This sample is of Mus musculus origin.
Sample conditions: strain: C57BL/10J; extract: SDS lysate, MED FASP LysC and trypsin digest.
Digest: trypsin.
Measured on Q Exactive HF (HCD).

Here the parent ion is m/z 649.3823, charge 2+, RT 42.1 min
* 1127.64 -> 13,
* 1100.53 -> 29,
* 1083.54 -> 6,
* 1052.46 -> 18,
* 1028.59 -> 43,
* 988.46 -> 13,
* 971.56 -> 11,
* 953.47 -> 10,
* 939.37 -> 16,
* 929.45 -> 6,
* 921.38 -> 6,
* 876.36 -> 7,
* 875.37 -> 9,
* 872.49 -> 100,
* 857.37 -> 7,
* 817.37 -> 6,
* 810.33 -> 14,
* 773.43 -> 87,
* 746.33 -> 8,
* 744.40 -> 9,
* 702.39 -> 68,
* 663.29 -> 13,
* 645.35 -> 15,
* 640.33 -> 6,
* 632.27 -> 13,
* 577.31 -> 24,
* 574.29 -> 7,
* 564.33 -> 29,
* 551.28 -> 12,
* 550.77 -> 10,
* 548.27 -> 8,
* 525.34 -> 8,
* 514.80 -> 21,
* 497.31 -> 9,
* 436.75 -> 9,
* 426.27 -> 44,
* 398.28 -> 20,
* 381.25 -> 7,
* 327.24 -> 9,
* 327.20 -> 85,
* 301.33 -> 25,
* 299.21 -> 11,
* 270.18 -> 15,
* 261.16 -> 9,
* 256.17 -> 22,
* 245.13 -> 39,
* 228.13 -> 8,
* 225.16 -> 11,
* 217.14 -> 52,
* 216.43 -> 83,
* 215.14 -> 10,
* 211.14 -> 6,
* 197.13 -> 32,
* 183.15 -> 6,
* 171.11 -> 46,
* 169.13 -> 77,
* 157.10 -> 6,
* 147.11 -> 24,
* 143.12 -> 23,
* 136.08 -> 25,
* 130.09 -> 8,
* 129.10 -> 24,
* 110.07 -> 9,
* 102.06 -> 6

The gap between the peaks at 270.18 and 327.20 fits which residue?
A gap of 57.02 fits glycine (G), residue mass 57.02.

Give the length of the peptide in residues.
It contains 14 residues.

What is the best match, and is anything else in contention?
AVVGVVAGGGRIDK (very high)

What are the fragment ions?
{"y1": 147.11, "y7": 702.39, "y8": 773.43, "y9": 872.49, "y9++": 436.75, "y10": 971.56, "y11": 1028.59, "y11++": 514.80, "y12": 1127.64, "y12++": 564.33, "b2": 171.11, "b3": 270.18, "b4": 327.20, "b5": 426.27, "b6": 525.34, "y1-H2O": 129.10, "y1-NH3": 130.09, "a2": 143.12, "a4": 299.21, "VG internal": 157.10, "VAG internal": 228.13, "VVG internal": 256.17}

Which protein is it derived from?
Large ribosomal subunit protein uL2 (Rpl8, P62918), residues 164 to 177.

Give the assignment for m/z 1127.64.
What appears at m/z 1127.64 is y12, namely the last 12 residues (VGVVAGGGRIDK), charge 1+.